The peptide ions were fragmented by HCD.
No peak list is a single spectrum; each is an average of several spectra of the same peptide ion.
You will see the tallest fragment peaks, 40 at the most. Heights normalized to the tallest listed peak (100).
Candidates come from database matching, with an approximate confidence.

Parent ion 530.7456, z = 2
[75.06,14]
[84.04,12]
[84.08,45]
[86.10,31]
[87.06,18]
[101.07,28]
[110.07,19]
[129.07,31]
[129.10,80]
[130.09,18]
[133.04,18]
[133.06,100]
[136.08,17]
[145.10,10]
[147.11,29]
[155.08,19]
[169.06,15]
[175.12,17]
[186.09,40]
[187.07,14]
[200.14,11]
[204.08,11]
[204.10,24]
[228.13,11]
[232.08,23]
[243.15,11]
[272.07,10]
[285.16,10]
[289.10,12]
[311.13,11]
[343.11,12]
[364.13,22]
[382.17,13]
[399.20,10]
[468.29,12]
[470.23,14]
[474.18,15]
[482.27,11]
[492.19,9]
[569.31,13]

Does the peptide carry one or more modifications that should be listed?
Yes, carbamidomethylation on C9.

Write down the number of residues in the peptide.
It has 11 residues.

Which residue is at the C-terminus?
N, asparagine.

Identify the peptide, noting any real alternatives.
GAAAQAVQC[+57.0215]AN (prob. 0.99)

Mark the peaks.
84.04 immonium Q-NH3, 87.06 immonium N, 101.07 a2, 129.07 b2, 133.04 immonium C(cam), 133.06 y1, 186.09 y2-H2O, 187.07 y2-NH3, 204.10 y2, 364.13 y3, 382.17 b5-NH3, 399.20 b5, 470.23 b6, 474.18 y4-H2O, 492.19 y4, 569.31 b7